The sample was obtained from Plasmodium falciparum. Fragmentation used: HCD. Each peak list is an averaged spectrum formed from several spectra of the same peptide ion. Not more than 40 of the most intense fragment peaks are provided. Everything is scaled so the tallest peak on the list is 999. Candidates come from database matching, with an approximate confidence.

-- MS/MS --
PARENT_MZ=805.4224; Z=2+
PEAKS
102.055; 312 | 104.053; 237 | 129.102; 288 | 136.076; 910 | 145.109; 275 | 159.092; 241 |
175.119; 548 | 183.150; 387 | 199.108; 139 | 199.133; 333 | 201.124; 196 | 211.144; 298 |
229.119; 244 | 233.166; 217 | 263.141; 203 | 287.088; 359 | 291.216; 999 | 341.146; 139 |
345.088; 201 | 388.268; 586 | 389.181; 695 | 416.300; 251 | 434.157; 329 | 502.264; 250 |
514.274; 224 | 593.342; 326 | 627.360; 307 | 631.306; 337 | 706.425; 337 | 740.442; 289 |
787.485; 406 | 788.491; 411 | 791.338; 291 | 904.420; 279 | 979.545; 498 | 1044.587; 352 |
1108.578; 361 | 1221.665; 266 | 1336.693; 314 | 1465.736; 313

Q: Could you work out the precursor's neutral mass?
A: (m/z − 1.00728) × 2 = 1608.830 Da.

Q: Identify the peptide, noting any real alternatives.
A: (itraq4)-EDLEC(cam)LIGTLFR [confident, 99%]

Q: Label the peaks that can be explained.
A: 389.181 = b2 | 175.119 = y1 | 979.545 = y8 | 1108.578 = y9 | 706.425 = y6 | 631.306 = b4 | 593.342 = y5 | 1336.693 = y11 | 102.055 = E immonium | 791.338 = b5 | 904.420 = b6 | 145.109 = cleaved tag | 1221.665 = y10 | 502.264 = b3